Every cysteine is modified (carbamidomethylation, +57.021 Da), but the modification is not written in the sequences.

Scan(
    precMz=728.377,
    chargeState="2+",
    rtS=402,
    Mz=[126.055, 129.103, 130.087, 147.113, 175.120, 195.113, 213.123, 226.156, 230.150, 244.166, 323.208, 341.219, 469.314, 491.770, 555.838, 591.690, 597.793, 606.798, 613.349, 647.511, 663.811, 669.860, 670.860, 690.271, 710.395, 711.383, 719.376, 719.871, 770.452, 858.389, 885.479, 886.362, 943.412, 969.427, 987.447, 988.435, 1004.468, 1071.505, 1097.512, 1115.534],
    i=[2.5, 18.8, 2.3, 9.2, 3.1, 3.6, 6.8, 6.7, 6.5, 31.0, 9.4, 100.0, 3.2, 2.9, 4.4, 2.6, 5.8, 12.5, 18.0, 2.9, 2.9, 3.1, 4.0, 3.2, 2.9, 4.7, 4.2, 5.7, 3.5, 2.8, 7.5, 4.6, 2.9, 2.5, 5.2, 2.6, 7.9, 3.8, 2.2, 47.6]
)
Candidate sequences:
1. DDDRSTPVTKPPK: 0.99
Formula: C61H102N18O23 | Theoretical neutral mass: 1454.7365 Da | Explained intensity: 81% | Bond coverage: 8 of 12 | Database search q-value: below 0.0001 | Taxon: Mus musculus | Order taken from the database: R4-T6, P7-T9
Assigned peaks:
129.10	y1-H2O+
130.09	y1-NH3+
147.11	y1+
195.11	int. PP
226.16	y2-H2O+
230.15	int. TK
244.17	y2+
323.21	y3-H2O+
341.22	y3+
469.31	y4+
555.84	y10++
597.79	b11-H2O++
606.80	b11++
613.35	y11++
670.86	y12++
690.27	b6+
719.38	parent-H2O++
719.87	parent-H2O++ iso1
969.43	b9-H2O+
987.45	b9+
1115.53	b10+

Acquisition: The sample material stems from Mus musculus. Enzyme: trypsin. Spectra from Q Exactive.